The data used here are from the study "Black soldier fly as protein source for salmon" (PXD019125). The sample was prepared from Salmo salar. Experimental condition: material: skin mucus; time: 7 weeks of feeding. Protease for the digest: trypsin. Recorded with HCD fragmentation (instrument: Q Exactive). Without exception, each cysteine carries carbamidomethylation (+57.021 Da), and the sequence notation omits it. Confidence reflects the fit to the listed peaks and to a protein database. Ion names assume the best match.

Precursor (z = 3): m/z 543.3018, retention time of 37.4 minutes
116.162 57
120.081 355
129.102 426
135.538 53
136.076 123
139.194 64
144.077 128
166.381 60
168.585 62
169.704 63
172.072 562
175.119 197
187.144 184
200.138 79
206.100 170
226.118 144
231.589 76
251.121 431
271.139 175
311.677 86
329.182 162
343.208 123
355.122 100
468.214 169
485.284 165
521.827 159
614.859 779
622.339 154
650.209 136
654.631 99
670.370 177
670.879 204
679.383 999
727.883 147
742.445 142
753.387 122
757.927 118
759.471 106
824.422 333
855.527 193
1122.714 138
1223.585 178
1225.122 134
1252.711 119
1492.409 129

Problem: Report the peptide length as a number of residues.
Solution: It contains 15 residues.

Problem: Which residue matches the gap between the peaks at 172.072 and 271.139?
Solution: Measured gap 99.067 versus residue mass 99.068: a match to valine (V).

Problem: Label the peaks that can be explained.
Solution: 175.12 (y1 +R) | 343.21 (y3 +PA) | 759.47 (y6 +LFR) | 521.83 (y9^2 +GII) | 614.86 (y11^2 +GE) | 679.38 (y12^2 +E) | 172.07 (b2 +NG) | 271.14 (b3 +V) | 742.45 (y6-17) | 855.53 (y7-17) | 670.37 (y12-18^2) | 670.88 (y12-17^2) | 144.08 (a2) | 120.08 (imm(F))

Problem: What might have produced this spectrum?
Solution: NGVEGEGIILFRPAR
Probability correct: 99%
Could also be: none in contention
Probably co-isolated: MFTINLTKGNDIAMHVNPR, 4+, precursor 543.78. Ions: 485.28 (y4) | 622.34 (y5) | 753.39 (y6) | 824.42 (y7) | 1223.59 (y11)